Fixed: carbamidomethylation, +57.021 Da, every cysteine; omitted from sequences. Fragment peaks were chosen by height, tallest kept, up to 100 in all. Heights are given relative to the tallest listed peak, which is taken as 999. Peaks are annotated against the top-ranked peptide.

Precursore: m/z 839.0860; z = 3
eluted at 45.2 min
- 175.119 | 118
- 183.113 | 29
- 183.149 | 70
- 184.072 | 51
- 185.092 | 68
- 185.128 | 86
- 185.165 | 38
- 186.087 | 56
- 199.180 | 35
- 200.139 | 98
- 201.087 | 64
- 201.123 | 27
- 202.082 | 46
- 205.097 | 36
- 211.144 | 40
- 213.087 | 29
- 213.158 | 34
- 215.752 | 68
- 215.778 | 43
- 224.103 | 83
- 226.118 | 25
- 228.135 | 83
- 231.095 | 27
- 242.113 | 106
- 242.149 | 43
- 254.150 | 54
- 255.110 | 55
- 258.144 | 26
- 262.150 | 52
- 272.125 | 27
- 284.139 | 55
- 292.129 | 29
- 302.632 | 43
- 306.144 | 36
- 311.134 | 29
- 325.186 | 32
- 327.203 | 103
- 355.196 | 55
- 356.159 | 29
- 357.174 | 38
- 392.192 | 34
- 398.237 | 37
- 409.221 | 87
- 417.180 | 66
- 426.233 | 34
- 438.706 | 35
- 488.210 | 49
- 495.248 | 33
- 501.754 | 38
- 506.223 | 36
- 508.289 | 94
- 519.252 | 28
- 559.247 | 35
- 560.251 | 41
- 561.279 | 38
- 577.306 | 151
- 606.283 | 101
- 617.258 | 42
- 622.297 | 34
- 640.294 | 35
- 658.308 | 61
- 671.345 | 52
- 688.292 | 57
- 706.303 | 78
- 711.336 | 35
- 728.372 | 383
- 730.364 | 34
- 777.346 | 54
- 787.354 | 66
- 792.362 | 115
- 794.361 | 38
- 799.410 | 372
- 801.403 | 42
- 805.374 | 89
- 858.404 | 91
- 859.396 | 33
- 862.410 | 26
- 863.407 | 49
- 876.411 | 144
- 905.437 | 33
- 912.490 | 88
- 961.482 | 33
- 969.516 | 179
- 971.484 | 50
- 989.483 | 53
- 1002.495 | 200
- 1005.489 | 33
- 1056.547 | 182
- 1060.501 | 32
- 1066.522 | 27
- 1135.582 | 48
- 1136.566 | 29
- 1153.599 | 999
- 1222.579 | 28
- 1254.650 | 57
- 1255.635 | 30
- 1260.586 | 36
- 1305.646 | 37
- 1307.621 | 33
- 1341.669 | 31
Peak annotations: y11 = 1153.599; y6 = 728.372; y7 = 799.410; y10 = 1056.547; y9 = 969.516; y11(2+) = 577.306; b9 = 876.411; y1 = 175.119; internal PSG = 242.113; y4 = 508.289; b9-H2O = 858.404; b8 = 805.374; y8 = 912.490; y3 = 409.221; internal AL = 185.128; internal PSG-H2O = 224.103; b7 = 706.303; internal PS = 185.092; b4-H2O = 417.180; b8-H2O = 787.354; internal EA = 201.087; b7-H2O = 688.292; y12 = 1254.650; internal AN = 186.087; internal PSGL = 355.196; b10 = 989.483; y2 = 262.150; y5 = 671.345; internal NS-H2O = 184.072; b10-H2O = 971.484; b5-H2O = 488.210; y11-H2O = 1135.582; internal NS = 202.082; internal AVA = 242.149; b6-H2O = 617.258; b3 = 306.144; b2 = 205.097; b5 = 506.223; y3-NH3 = 392.192; internal PSGLA = 426.233; y13 = 1341.669; internal AGY = 292.129; y11-NH3 = 1136.566; internal AEA = 272.125; internal SGL = 258.144
Best match: FGTEAEAVALANSTPSGLAGYVFSR 99%
Mods: none
Monoisotopic mass: 2514.2391 Da
Cleavages seen: 20 of 24
Taxon: Echinococcus multilocularis
Precursor neutral mass: 2514.236 Da
Order not shown by the fragments: F1-G2, E4-A5, E6-A7, A11-N12

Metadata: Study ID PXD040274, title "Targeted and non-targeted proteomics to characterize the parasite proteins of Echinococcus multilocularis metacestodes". Sample source (organism): Echinococcus multilocularis. Sample details: material: metacestode vesicle tissue; method: nanoLC C18, Q Exactive, data-dependent label-free. Digested with trypsin. Fragmentation was done with HCD.